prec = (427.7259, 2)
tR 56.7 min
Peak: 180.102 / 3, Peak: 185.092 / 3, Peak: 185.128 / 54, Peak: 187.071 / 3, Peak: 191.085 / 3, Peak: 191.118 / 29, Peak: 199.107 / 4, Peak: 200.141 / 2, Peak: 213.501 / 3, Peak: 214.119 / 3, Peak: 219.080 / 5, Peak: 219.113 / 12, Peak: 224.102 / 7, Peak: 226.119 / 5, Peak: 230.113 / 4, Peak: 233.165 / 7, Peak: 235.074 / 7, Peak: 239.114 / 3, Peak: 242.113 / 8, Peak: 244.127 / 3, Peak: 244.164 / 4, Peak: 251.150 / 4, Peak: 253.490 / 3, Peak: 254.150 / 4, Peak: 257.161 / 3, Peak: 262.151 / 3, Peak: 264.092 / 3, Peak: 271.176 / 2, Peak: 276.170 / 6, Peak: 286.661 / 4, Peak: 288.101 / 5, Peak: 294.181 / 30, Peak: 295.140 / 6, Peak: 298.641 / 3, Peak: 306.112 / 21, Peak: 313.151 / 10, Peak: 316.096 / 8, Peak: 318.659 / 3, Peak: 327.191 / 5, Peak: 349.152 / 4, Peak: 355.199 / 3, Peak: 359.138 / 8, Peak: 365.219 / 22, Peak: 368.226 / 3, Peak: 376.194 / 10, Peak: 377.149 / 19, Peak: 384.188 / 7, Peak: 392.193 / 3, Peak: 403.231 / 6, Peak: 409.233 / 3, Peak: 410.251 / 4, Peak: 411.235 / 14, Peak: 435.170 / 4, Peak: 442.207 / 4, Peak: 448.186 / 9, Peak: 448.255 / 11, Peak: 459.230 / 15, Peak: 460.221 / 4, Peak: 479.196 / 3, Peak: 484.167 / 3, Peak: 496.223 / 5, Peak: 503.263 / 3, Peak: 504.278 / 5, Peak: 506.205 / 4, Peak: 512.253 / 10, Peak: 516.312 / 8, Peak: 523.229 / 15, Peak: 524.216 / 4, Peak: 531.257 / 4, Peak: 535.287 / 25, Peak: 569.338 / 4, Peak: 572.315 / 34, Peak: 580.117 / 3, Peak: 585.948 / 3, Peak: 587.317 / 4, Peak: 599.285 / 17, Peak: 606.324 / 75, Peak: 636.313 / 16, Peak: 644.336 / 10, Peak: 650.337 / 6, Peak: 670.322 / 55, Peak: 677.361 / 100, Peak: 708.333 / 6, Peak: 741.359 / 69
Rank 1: IAASM[+15.9949]AFK, 99%
Monoisotopic mass: 853.4368 Da
Matched intensity: 57%
Bonds covered: 7 of 7
Protein match: Elongation factor G (fusA-2, Q8KG26)
Position in protein: 581-588
Taxon: Chlorobaculum tepidum
Stretches of unproven order: none
Peaks accounted for: {"185.13": "b2+", "230.11": "int(AAS)", "276.17": "y2-H2O+", "288.10": "int(ASM[+15.9949]-H2O)", "294.18": "y2+", "306.11": "int(ASM[+15.9949])", "365.22": "y3+", "377.15": "int(AASM[+15.9949])", "448.26": "y4-CH4SO+", "512.25": "y4+", "535.29": "y5-CH4SO+", "599.29": "y5+", "606.32": "y6-CH4SO+", "644.34": "b7-CH4SO+", "670.32": "y6+", "677.36": "y7-CH4SO+", "708.33": "b7+", "741.36": "y7+"}

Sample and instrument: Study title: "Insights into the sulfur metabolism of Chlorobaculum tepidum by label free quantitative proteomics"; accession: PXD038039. The biological material was derived from Chlorobaculum tepidum TLS. Experimental condition: material: whole cell lysate; time: 40 hours post incubation. The peptides result from digestion with trypsin. Ions fragmented via HCD.